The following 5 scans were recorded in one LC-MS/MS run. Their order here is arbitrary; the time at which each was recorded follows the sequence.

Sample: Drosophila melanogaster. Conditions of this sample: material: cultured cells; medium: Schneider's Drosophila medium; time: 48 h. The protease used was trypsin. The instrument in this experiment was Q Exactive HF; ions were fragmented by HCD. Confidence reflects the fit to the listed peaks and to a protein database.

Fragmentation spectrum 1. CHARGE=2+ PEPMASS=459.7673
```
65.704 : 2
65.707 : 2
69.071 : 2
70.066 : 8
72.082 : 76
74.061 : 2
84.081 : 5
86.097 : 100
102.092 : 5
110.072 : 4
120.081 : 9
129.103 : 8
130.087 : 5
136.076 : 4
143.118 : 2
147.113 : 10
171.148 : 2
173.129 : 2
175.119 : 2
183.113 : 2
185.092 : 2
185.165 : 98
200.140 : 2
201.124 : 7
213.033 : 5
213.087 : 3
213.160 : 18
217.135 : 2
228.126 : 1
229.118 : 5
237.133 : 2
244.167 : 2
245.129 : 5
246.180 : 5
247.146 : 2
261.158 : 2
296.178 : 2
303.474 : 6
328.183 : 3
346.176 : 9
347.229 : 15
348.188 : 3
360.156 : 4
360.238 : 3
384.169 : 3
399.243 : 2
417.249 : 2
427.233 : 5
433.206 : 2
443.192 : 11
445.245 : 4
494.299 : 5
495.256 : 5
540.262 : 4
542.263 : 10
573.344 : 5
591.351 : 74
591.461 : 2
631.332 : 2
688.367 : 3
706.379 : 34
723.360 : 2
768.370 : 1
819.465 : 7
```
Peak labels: y1 = 147.113 | y2 = 246.180 | y3 = 347.229 | y4 = 494.299 | y5 = 591.351 | y5^2 = 296.178 | y6 = 706.379 | y7 = 819.465 | b2 = 213.160 | b3 = 328.183 | y1-H2O = 129.103 | y1-NH3 = 130.087 | y5-H2O = 573.344 | y6-H2O = 688.367 | a2 = 185.165 | int. TV-CO = 173.129 | int. TV-H2O = 183.113 | int. DP-CO = 185.092 | int. TV = 201.124 | int. DP = 213.087 | int. PF-CO = 217.135 | int. ID = 229.118 | int. PF = 245.129 | int. PFT = 346.176 | int. DPF = 360.156 | int. PFTV = 445.245 | imm. P = 70.066 | imm. V = 72.082 | imm. T = 74.061 | imm. K-NH3 = 84.081 | imm. L/I = 86.097 | imm. F = 120.081
Proposed peptide: VIDPFTVK, probability 0.99
Recorded at 46.2 min

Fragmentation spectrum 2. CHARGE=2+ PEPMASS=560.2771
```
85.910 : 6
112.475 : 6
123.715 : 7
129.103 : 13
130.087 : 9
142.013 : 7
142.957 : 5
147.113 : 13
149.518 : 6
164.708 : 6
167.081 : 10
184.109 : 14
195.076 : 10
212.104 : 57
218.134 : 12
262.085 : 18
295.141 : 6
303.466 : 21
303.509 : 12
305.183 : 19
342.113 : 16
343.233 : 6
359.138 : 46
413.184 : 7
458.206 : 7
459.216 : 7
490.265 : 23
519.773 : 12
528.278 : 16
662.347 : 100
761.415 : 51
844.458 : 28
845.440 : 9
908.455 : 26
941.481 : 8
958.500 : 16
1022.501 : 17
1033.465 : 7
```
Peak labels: y1 = 147.113 | y3 = 305.183 | y5 = 490.265 | y7 = 662.347 | y8 = 761.415 | y9 = 908.455 | y10 = 1022.501 | b2 = 212.104 | b3 = 359.138 | b4 = 458.206 | y1-H2O = 129.103 | y1-NH3 = 130.087 | y9-CH4SO = 844.458 | y10-CH4SO = 958.500 | b2-NH3 = 195.076 | b3-CH4SO = 295.141 | b3-NH3 = 342.113 | a2 = 184.109 | precursor-CH4SO^2 = 528.278 | int. NM[Oxidation] = 262.085
Proposed peptide: PNM[Oxidation]VTAGQSAK, probability 0.99
Recorded at 21.1 min

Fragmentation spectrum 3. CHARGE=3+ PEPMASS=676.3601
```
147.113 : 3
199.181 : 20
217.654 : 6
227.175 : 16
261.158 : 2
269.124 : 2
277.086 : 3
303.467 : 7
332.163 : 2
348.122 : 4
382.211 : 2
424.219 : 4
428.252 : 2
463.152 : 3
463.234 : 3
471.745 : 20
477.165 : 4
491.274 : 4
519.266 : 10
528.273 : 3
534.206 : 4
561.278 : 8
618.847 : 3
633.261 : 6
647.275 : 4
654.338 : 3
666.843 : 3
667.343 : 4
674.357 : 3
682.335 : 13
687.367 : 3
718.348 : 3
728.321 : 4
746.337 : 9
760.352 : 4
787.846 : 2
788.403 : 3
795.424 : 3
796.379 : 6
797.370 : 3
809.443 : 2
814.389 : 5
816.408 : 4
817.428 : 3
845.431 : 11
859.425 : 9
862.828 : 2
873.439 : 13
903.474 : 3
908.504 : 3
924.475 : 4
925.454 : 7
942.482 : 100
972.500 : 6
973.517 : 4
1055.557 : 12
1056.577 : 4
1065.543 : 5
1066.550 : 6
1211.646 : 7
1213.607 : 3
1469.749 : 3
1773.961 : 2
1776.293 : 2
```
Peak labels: y1 = 147.113 | y2 = 261.158 | y3 = 424.219 | y4 = 561.278 | y5 = 674.357 | y6 = 788.403 | y7 = 845.431 | y8 = 942.482 | y8^2 = 471.745 | y9 = 1055.557 | y11 = 1211.646 | y13 = 1469.749 | b2 = 227.175 | b6 = 687.367 | b7 = 816.408 | b8 = 873.439 | b9 = 972.500 | y8-NH3 = 925.454 | y8-NH3^2 = 463.234 | b8-CH4SO = 809.443 | b9-CH4SO = 908.504 | a2 = 199.181 | int. PGN = 269.124 | int. M[Oxidation]E = 277.086 | int. IAM[Oxidation] = 332.163 | int. AM[Oxidation]E = 348.122 | int. IPGN = 382.211 | int. M[Oxidation]EEG = 463.152 | int. AM[Oxidation]EE = 477.165 | int. PGNLH = 519.266 | int. PGNLHY = 682.335
Proposed peptide: ILIAM[Oxidation]EEGVIPGNLHYNK, probability 0.99
Recorded at 49.1 min

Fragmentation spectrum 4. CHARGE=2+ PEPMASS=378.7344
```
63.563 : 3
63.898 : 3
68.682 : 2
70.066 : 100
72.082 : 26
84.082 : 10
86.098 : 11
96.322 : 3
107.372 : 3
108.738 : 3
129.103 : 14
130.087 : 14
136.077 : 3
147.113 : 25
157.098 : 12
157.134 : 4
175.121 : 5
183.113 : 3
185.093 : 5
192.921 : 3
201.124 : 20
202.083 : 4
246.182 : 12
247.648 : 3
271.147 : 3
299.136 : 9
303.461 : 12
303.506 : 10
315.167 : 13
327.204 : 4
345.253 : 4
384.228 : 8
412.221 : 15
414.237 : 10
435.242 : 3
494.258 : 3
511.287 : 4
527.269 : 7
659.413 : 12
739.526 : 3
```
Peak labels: y1 = 147.113 | y2 = 246.182 | y3 = 345.253 | y6 = 659.413 | b2 = 185.093 | b3 = 299.136 | b4 = 412.221 | b5 = 511.287 | y1-H2O = 129.103 | y1-NH3 = 130.087 | b5-NH3 = 494.258 | a2 = 157.098 | a4 = 384.228 | int. SN = 202.083 | int. SNI = 315.167 | int. NIV = 327.204 | int. SNIV = 414.237 | imm. P = 70.066 | imm. V = 72.082 | imm. K-NH3 = 84.082 | imm. L/I = 86.098
Proposed peptide: PSNIVVK, probability 0.99
Recorded at 26.2 min

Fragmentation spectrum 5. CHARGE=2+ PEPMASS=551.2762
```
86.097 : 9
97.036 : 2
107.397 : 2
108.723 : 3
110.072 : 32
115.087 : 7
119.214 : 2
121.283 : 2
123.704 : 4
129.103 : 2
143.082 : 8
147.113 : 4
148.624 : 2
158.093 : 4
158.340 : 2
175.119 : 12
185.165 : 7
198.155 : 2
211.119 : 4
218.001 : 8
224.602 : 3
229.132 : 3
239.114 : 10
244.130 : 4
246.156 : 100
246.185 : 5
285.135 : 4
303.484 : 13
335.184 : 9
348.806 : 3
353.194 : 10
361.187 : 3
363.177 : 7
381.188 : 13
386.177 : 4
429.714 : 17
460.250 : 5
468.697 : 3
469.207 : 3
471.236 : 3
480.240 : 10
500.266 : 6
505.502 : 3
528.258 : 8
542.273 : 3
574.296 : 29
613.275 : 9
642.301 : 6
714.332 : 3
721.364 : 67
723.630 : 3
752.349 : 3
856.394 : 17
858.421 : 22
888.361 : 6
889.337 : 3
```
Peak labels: y1 = 175.119 | y2 = 246.156 | y3 = 361.187 | y4 = 460.250 | y5 = 574.296 | y6 = 721.364 | y7 = 858.421 | y7^2 = 429.714 | y8^2 = 480.240 | b2 = 143.082 | b3 = 244.130 | b4 = 381.188 | b5 = 528.258 | b6 = 642.301 | b8 = 856.394 | y1-NH3 = 158.093 | y2-NH3 = 229.132 | y8-H2O^2 = 471.236 | b4-H2O = 363.177 | a2 = 115.087 | a4 = 353.194 | a5 = 500.266 | precursor-H2O^2 = 542.273 | int. TH-CO = 211.119 | int. TH = 239.114 | int. HF = 285.135 | imm. H = 110.072
Proposed peptide: AATHFNVDAR, probability 0.99
Recorded at 27.8 min